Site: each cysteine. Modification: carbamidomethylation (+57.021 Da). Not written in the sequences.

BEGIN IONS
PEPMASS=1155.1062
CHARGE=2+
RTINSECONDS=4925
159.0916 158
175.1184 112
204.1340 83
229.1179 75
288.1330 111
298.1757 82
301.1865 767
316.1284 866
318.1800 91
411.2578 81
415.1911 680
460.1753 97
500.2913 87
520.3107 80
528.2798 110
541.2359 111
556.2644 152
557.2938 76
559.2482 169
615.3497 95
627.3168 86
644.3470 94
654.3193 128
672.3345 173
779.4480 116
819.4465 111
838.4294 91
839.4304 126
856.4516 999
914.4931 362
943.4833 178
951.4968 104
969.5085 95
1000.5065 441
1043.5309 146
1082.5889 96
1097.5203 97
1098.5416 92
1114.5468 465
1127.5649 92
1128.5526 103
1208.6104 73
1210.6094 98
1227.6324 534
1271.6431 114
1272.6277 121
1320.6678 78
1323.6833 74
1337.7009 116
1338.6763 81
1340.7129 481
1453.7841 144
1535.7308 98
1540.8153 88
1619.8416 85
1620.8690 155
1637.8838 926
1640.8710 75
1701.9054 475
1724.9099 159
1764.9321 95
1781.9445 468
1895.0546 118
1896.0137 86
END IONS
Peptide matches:
1. WEVIGSPSIILNGSPGSSLNPGK - 99%
Modifications: none
Monoisotopic mass: 2308.2063 Da
Intensity explained: 65%
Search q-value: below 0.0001
Source protein: G domain-containing protein (107980959, A0A7M7J2Y3)
Location: 599-621
Neutral mass: 2308.198 Da
Assigned peaks: 159.0916 = imm. W | 204.1340 = y2 | 229.1179 = EV internal | 288.1330 = a2 | 298.1757 = PSI internal | 301.1865 = y3 | 316.1284 = b2 | 411.2578 = PSII internal | 528.2798 = b4 | 615.3497 = y6 | 654.3193 = b6-18 | 672.3345 = b6 | 819.4465 = y17^2 | 839.4304 = y9-17 | 856.4516 = y9 | 943.4833 = y10 | 951.4968 = b9-18 | 969.5085 = b9 | 1000.5065 = y11 | 1082.5889 = b10 | 1097.5203 = y12-17 | 1114.5468 = y12 | 1210.6094 = y13-17 | 1227.6324 = y13 | 1323.6833 = y14-17 | 1340.7129 = y14 | 1540.8153 = y16 | 1620.8690 = y17-17 | 1637.8838 = y17 | 1724.9099 = y18 | 1781.9445 = y19

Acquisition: The sample was taken from Nasonia vitripennis. The proteins had been digested by trypsin. Spectra from Q Exactive HF.